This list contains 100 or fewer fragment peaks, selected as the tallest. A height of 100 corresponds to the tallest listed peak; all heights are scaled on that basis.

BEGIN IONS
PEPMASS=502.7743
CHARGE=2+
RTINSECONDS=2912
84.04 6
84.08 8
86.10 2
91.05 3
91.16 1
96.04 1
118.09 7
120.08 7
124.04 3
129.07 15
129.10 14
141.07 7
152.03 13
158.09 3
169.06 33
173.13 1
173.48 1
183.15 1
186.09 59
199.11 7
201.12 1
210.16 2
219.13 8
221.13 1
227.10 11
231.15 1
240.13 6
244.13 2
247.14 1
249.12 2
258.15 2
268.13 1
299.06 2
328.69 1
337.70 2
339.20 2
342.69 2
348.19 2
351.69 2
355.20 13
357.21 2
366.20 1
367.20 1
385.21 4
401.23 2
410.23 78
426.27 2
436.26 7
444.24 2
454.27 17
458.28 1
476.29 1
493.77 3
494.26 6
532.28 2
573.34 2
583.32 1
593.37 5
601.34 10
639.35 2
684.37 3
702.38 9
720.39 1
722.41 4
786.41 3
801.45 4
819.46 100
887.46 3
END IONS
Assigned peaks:
ion	m/z
y1 +V	118.09
y2 +T	219.13
y3 +F	366.20
y5 +KV	593.37
y6 +E	722.41
y7 +P	819.46
y7++	410.23
b2 +GQ	186.09
b6	639.35
b7 +F	786.41
b8 +T	887.46
b8++	444.24
y2-H2O	201.12
y3-H2O	348.19
y7-H2O	801.45
y7-H2O++	401.23
b2-NH3	169.06
a2	158.09
parent-H2O++	493.77
parent-NH3++	494.26
internal PE-CO	199.11
internal FT-CO	221.13
internal PE	227.10
internal EK-H2O	240.13
internal VF	247.14
internal FT	249.12
internal EK	258.15
internal EKV-H2O	339.20
internal PEK	355.20
internal EKV	357.21
internal PEKV	454.27
internal KVFT	476.29
internal PEKVF	601.34
internal PEKVFT	702.38
imm. E-H2O	84.04
imm. K-NH3	84.08
imm. F	120.08
Top candidate: GQPEKVFTV 99%
Calculated mass: 1003.5338 Da; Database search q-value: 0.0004; Stretches of unproven order: G1-Q2, K5-V6

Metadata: The biological material was derived from Homo sapiens. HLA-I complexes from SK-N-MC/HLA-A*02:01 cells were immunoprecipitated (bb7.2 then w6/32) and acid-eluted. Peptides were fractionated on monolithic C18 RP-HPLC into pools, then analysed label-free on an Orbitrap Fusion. Conditions of this sample: run type: fraction series; strain: SK-N-MC expressing HLA-A*02:01; material: cells; health: Ewing sarcoma; treatment: interferon gamma; dose: 100 IU/mL; time: 24 h; extract: HLA class I peptides (bb7.2 immunoprecipitation); fraction: 8. Measurement was carried out with no protease digestion. Setup: Orbitrap Fusion, HCD.